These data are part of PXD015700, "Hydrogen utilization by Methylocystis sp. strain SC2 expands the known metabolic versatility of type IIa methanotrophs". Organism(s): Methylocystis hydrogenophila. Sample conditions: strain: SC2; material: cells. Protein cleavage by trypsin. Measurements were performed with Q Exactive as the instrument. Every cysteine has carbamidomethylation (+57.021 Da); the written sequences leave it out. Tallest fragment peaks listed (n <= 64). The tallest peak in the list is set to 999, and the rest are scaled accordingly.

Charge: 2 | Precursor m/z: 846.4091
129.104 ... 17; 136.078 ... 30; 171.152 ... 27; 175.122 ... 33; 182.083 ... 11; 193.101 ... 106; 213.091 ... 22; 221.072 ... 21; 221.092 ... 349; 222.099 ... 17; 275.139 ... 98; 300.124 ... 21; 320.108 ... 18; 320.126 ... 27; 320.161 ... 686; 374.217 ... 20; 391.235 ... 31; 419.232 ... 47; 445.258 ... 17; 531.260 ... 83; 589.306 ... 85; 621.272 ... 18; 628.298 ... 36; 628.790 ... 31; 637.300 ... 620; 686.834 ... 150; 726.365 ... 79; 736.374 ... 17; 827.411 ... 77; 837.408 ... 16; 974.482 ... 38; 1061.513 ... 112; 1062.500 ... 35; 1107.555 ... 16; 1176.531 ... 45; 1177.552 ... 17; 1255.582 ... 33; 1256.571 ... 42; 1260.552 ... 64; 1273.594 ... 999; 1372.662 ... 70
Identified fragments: y_12 at 1273.594, b_3 at 320.161, y_12++ at 637.300, b_2 at 221.092, y_13++ at 686.834, y_10 at 1061.513, y_6 at 589.306, y_10++ at 531.260, y_7 at 726.365, y_8 at 827.411, y_13 at 1372.662, b_4 at 419.232, y_11 at 1176.531, y_12-NH3 at 1256.571, y_9 at 974.482, y_12-H2O++ at 628.298, y_12-H2O at 1255.582, a_4 at 391.235, y_12-NH3++ at 628.790, immonium Y at 136.078, y_3 at 374.217, y_14++ at 736.374, p-H2O++ at 837.408
Proposed sequence: GYVVPDSFTHGSAAQR, 99%
Modifications: none
Calculated monoisotopic mass: 1690.8063 Da
Matched intensity: 86%
Bond coverage: 10 of 15
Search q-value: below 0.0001
Precursor neutral mass: 1690.804 Da
Order not shown by the fragments: G1-Y2, G11-A13, A14-R16